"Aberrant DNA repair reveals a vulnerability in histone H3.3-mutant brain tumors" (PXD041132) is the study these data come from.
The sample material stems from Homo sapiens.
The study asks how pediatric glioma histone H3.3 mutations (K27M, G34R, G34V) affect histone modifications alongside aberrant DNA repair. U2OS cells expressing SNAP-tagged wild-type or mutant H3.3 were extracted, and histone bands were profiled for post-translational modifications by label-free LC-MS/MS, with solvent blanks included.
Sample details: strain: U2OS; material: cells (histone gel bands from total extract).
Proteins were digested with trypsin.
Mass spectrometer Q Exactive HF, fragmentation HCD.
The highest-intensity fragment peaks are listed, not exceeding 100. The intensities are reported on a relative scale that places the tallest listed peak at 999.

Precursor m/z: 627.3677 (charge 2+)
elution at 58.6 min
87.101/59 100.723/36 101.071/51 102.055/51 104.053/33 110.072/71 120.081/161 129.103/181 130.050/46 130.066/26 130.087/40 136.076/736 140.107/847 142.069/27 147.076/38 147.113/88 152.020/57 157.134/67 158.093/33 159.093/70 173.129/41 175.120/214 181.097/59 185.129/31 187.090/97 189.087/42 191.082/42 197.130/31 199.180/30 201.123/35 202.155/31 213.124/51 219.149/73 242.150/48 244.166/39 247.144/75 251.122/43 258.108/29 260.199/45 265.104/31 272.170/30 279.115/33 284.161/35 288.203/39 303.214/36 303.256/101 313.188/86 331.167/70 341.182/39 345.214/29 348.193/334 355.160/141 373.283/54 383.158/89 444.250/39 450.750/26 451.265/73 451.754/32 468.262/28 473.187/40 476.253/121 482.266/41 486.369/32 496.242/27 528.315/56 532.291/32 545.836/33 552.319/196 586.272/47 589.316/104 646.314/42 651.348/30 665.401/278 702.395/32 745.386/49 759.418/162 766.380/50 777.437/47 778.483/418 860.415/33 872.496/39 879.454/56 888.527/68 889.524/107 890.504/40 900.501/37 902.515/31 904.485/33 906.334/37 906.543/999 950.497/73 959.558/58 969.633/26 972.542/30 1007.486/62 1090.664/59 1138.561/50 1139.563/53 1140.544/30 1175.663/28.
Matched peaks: 101.071: imm Q, 136.076: imm Y, 158.093: y1-17, 175.120: y1, 242.150: internal QL, 288.203: y2, 313.188: internal K[+56.0262]Q, 331.167: b2-17, 348.193: b2, 451.265: y3, 476.253: b3, 545.836: y8^2, 552.319: y4, 665.401: y5, 778.483: y6, 888.527: y7-18, 889.524: y7-17, 906.543: y7, 1090.664: y8
Ranked matches:
1) YK[+56.0262]QLLTYIR, probability 90%
Precursor error: +2.3 ppm
Order not fixed by the main ion series: none